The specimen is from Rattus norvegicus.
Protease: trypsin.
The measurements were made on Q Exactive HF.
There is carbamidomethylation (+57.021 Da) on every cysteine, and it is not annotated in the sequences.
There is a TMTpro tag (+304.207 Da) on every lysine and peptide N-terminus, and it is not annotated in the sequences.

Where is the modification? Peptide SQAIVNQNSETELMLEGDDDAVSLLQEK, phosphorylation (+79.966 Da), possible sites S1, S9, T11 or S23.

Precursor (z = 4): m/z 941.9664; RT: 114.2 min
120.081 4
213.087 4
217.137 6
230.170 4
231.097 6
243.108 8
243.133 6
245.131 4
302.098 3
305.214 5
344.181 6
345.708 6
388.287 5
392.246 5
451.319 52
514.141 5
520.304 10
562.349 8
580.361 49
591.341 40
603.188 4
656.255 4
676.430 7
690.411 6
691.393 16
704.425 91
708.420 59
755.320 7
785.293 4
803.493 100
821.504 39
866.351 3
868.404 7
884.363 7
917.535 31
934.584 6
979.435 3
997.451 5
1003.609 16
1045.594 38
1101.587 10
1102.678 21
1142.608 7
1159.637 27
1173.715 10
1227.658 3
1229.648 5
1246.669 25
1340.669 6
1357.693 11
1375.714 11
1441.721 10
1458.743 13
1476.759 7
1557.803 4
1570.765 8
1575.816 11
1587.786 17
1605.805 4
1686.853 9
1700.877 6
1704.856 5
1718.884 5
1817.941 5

S23 is the site: SQAIVNQNSETELMLEGDDDAVS[+79.9663]LLQEK. Modification at S23 explains y6 at 1101.587, b11 at 1476.759 and b13 at 1718.884; modification at T11 does not. Supporting ion data: y6 at 1101.587, b9 at 1246.669 and b10 at 1375.714. Fit: S23, not S9. Take b3 at 591.341, b4 at 704.425 and b7 at 1045.594: this evidence fits S23 and not S1.

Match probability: 99%
Matched peaks: 803.493 [b5]; 704.425 [b4]; 708.420 [y3]; 451.319 [y1]; 580.361 [y2]; 591.341 [b3]; 821.504 [y4]; 1045.594 [b7]; 917.535 [b6]; 1159.637 [b8]; 1246.669 [b9]; 1102.678 [y7-H3PO4]; 691.393 [y3-NH3]; 1003.609 [y6-H3PO4]; 1458.743 [b11-H2O]; 1575.816 [y12-H3PO4]; 1357.693 [b10-H2O]; 1375.714 [b10]; 520.304 [b2]; 1101.587 [y6]; 1173.715 [y8-H3PO4]; 562.349 [y2-H2O]; 243.108 [NQ internal]; 1476.759 [b11]; 676.430 [a4]; 1142.608 [b8-NH3]; 217.137 [LM-CO internal]; 934.584 [y5]; 345.708 [y3-H2O++]; 1700.877 [b13-H2O]; 690.411 [y3-H2O]; 243.133 [EL internal]; 344.181 [TEL internal]; 231.097 [ET internal]; 1704.856 [y13-H3PO4]; 392.246 [b1]; 1718.884 [b13]; 305.214 [whole tag]; 1229.648 [b9-NH3]; 1817.941 [y14-H3PO4]; 245.131 [LM internal]; 213.087 [ET-H2O internal]; 1605.805 [b12]; 302.098 [EGD internal]